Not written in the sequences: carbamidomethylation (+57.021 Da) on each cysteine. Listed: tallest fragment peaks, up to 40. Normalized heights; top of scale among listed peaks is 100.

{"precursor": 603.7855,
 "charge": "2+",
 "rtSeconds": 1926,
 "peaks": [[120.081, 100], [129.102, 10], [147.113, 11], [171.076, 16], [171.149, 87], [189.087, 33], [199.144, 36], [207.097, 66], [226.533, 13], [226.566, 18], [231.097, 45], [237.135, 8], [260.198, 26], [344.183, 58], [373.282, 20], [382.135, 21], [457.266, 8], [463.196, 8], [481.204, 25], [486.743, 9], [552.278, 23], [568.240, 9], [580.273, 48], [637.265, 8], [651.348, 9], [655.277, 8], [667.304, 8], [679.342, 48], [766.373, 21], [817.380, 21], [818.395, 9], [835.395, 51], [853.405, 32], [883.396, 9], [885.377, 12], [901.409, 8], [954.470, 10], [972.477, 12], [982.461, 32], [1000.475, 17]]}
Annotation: y2 207.097, b2 199.144, b5 580.273, b6 679.342, b7 766.373, b8 853.405, b9 1000.475, y2-H2O 189.087, b8-H2O 835.395, b9-H2O 982.461, a2 171.149, a5 552.278, a6 651.348, a9 972.477, internal-HV 237.135, internal-EDH 382.135, internal-VEDH 481.204, immonium F 120.081
Call: VVEDHVSSFTS
Assignment confidence: high
Modified residues: none
Elemental formula: C52H79N13O20
Monoisotopic mass: 1205.5564 Da
Mass error: +0.0 ppm
Explained intensity: 66%
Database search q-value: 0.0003
Protein match: ATP synthase subunit alpha (DAEQUDRAFT_696683, A0A165MIZ7)
Order taken from the database: E3-H5, T10-S11

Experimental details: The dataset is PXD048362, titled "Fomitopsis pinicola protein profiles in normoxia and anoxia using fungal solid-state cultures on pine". Species of origin: Fomitopsis pinicola. The digesting enzyme was trypsin. These spectra were measured on Orbitrap Exploris 480.